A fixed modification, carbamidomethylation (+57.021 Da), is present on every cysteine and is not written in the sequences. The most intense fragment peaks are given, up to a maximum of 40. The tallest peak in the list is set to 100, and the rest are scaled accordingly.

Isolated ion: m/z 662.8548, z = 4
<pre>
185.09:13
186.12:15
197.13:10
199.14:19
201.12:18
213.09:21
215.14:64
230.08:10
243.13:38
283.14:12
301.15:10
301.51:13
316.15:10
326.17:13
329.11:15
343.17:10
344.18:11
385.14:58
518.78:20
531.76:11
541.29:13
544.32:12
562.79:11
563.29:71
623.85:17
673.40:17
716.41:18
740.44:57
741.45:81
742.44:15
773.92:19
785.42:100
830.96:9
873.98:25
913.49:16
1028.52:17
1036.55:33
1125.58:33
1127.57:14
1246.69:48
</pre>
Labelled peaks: 673.40 y6; 1036.55 y9 +PHE; 518.78 y9++; 1246.69 y11 +PL; 623.85 y11++; 716.41 y13++ +GK; 773.92 y14++ +D; 873.98 y16++ +SI; 243.13 b2 +LE; 344.18 b3 +T; 785.42 y7-NH3; 326.17 b3-H2O; 215.14 a2; 186.12 int GK; 201.12 int TV; 301.15 int DGK; 316.15 int TVD
Call: LETVDSGSISIDGKPLPHEGKELAR
How sure: strong, 90%
Other contenders: none close
PTMs: none
Formula: C114H190N32O40
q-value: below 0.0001
Neutral mass: 2647.390 Da
Stretches of unproven order: L1-E2, V4-I9, S10-I11, G13-K14, P15-L16, P17-E19, G20-R25

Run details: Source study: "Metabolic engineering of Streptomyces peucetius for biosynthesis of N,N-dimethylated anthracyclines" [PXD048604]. The sample analysed here came from Streptomyces peucetius subsp. caesius. Peptides were produced with trypsin as the protease. The fragmentation method was HCD, and the measurements were made on Q Exactive HF.